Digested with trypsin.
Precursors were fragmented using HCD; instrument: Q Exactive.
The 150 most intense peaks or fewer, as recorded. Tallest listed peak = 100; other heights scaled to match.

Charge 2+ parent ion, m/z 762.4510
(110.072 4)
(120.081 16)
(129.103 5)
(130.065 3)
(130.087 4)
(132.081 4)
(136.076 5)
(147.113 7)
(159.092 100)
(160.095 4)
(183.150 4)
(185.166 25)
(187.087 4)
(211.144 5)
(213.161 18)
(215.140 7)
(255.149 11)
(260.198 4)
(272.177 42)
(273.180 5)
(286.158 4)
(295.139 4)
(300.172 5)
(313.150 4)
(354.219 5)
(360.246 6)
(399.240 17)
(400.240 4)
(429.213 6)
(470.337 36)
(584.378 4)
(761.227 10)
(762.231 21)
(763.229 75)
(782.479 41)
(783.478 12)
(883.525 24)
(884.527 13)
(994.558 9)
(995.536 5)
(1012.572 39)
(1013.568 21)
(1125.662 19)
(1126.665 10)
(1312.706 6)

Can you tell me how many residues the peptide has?
The peptide has 13 residues.

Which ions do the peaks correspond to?
129.103: y1-H2O, 130.087: y1-NH3, 147.113: y1, 159.092: imm W, 160.095: imm W iso1, 183.150: internal-PL-CO, 185.166: a2, 211.144: internal-PL, 213.161: b2, 260.198: y2, 272.177: internal-WI-CO, 273.180: internal-WI-CO iso1, 286.158: internal-VW, 295.139: internal-PTN-H2O, 300.172: internal-WI, 313.150: internal-PTN, 399.240: b3, 400.240: b3 iso1, 429.213: internal-WIE, 470.337: y4, 584.378: y5, 782.479: y7, 783.478: y7 iso1, 883.525: y8, 884.527: y8 iso1, 994.558: y9-H2O, 995.536: y9-NH3, 1012.572: y9, 1013.568: y9 iso1, 1125.662: y10, 1126.665: y10 iso1

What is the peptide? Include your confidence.
LVWIETPTNPLLK
Probability: 99%

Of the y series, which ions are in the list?
y1, y2, y4, y5, y7, y8, y9 and y10.

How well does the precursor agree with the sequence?
From the calculated m/z, 762.4452, an error of +7.6 ppm follows.

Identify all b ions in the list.
b2 and b3.

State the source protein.
Cystathionine gamma-lyase (cysA, Q55DV9), residues 144 to 156.